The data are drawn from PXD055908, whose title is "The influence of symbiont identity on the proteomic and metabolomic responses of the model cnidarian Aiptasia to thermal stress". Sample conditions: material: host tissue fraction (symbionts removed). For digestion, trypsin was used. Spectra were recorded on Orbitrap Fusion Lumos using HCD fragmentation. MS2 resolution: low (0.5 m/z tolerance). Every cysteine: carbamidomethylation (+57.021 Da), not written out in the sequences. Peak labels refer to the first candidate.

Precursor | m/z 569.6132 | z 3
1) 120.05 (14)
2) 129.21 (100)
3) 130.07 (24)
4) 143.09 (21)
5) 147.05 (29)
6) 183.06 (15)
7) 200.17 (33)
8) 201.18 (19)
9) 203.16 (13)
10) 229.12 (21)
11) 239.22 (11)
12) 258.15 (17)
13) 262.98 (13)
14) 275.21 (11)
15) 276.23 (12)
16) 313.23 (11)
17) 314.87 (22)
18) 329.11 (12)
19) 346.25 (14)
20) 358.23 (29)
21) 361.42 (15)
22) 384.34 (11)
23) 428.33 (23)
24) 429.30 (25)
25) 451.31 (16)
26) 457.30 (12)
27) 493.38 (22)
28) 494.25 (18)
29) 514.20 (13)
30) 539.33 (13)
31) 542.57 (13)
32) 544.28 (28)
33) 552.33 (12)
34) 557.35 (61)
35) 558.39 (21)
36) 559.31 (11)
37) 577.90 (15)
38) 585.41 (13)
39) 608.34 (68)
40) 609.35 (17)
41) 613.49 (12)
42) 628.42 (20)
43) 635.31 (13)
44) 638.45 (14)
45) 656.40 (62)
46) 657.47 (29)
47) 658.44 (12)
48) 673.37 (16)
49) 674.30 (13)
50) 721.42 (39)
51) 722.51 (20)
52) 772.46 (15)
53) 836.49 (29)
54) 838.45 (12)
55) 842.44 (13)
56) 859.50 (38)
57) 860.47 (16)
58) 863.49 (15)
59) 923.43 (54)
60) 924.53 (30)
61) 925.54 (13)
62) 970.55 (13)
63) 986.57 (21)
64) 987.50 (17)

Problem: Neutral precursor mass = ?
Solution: 1705.818 Da [(m/z − 1.00728) × 3].

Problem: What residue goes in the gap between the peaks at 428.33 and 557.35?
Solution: Observed 129.02, residue mass 129.04, matched to glutamate (E).

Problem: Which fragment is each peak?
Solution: [(147.05, "y1 +K"), (275.21, "y2 +Q"), (346.25, "y3 +A"), (493.38, "y4 +M(ox)"), (608.34, "y5 +D"), (721.42, "y6 +L"), (361.42, "y6 2+"), (836.49, "y7 +D"), (923.43, "y8 +S"), (200.17, "b2 +AK"), (313.23, "b3 +L"), (428.33, "b4 +D"), (557.35, "b5 +E"), (656.40, "b6 +V"), (986.57, "b9 +QSD"), (129.21, "y1-H2O"), (539.33, "b5-H2O"), (638.45, "b6-H2O"), (628.42, "a6"), (558.39, "b5 isotope"), (609.35, "y5 isotope"), (657.47, "b6 isotope"), (722.51, "y6 isotope"), (924.53, "y8 isotope")]

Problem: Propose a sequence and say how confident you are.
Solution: AKLDEVQSDLDM(ox)AQK (99%)

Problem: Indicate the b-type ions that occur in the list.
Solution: b2, b3, b4, b5, b6 and b9.

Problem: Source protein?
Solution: Myosin heavy chain (A0A913XA98), residues 1444 to 1458 (other genes whose proteins hold it: 1).

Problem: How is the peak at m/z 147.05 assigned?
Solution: The ion y1 gives the peak at m/z 147.05; it corresponds to the last residue (K), charge 1+.

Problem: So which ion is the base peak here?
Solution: The peak at m/z 129.21 is the ion y1-H2O, which here means the last residue (K), charge 1+ after loss of water.